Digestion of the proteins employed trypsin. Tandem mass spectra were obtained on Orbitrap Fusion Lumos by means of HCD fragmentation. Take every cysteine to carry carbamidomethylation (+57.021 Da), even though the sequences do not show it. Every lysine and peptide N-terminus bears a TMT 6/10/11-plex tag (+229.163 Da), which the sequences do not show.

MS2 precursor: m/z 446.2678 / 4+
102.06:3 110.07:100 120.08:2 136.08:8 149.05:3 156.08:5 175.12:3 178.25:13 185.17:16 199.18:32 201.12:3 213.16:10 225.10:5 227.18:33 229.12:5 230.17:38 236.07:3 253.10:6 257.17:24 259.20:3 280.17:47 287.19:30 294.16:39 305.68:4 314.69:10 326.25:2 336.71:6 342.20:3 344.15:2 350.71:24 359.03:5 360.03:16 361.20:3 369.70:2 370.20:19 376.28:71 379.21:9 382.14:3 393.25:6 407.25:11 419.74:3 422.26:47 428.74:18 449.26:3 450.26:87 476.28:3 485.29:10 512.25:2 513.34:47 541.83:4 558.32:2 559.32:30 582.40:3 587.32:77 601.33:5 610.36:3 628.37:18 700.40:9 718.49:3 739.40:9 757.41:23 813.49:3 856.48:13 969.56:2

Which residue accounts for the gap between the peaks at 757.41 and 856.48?
The residue mass of valine (V) is 99.07, which matches the gap of 99.07.

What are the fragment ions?
102.06 [imm(E)], 110.07 [imm(H)], 136.08 [imm(Y)], 185.17 [internal LV-CO], 199.18 [internal II-CO], 201.12 [internal VE-CO], 213.16 [internal LV], 225.10 [internal DH-CO], 227.18 [internal II], 229.12 [internal VE], 230.17 [whole tag], 253.10 [internal DH], 257.17 [y(2) 2+], 259.20 [a(1)], 287.19 [b(1)], 294.16 [b(3) 2+], 305.68 [y(3)-H2O 2+], 314.69 [y(3) 2+], 326.25 [internal ILV], 342.20 [internal LVE], 344.15 [internal VED], 350.71 [b(4) 2+], 370.20 [y(4)-H2O 2+], 376.28 [y(1)], 379.21 [y(4) 2+], 382.14 [internal EDH], 407.25 [b(5) 2+], 419.74 [y(5)-H2O 2+], 422.26 [a(2)], 428.74 [y(5) 2+], 450.26 [b(2)], 476.28 [y(6)-H2O 2+], 485.29 [y(6) 2+], 513.34 [y(2)], 541.83 [y(7) 2+], 559.32 [a(3)], 587.32 [b(3)], 610.36 [y(3)-H2O], 628.37 [y(3)], 700.40 [b(4)], 739.40 [y(4)-H2O], 757.41 [y(4)], 813.49 [b(5)], 856.48 [y(5)], 969.56 [y(6)]

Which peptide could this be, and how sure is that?
GYHIILVEDHK, probability 0.99